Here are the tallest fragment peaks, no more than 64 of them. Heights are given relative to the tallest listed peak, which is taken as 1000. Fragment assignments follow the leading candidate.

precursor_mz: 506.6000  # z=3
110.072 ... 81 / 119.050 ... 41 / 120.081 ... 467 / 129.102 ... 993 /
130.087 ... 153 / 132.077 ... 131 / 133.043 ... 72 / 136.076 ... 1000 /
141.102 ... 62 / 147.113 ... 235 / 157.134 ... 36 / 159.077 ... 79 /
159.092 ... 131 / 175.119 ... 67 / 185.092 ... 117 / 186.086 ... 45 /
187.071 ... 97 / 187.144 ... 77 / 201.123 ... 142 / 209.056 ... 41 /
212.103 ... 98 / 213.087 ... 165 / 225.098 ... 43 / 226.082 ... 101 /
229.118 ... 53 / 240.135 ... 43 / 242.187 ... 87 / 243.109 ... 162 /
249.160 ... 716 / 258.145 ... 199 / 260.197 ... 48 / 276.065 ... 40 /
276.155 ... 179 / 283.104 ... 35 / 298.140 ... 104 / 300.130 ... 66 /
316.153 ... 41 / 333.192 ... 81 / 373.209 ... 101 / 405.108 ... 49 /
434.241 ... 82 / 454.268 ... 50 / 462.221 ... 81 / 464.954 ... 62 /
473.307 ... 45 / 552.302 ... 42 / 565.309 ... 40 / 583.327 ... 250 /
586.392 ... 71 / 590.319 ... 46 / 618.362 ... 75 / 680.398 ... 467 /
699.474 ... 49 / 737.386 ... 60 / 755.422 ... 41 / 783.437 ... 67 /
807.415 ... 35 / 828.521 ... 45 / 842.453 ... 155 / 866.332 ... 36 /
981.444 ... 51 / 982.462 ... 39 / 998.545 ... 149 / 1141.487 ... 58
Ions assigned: 147.113 y1, 333.192 y2, 434.241 y3, 618.362 y5, 755.422 y6, 842.453 y7, 998.545 y9, 129.102 y1-H2O, 130.087 y1-NH3, 249.160 a2, 300.130 int NQG, 110.072 imm H, 136.076 imm Y, 159.092 imm W
Leading candidate: YINQGVSHALTWK at M+1 [likely, 65%] / YIN[Deamidated]QGVSHALTWK [unlikely, 15%] / YINQ[Deamidated]GVSHALTWK [unlikely, 10%]
Precursor neutral mass: 1516.778 Da (M+1 peak)

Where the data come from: The sample was sourced from Homo sapiens. Experimental condition: strain: HEK293T; material: cells; method: Q Exactive, data-dependent MS/MS. The data were collected using HCD fragmentation.